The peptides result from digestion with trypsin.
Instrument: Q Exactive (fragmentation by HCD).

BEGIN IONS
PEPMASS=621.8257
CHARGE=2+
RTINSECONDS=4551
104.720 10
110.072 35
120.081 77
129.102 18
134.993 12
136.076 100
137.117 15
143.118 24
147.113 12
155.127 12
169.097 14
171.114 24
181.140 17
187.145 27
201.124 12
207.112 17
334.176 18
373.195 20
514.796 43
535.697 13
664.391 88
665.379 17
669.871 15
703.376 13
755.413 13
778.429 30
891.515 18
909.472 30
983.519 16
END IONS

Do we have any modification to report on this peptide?
Yes (a heavy SILAC label on R11).

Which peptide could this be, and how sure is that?
1. VAYMNPIAMAR(+6), probability 99%

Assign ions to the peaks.
181.140 y1
664.391 y6
778.429 y7
909.472 y8
171.114 b2
334.176 b3
143.118 a2
136.076 imm Y

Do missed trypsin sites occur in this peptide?
No.

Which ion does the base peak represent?
That peak, m/z 136.076, is imm Y: the immonium ion of tyrosine.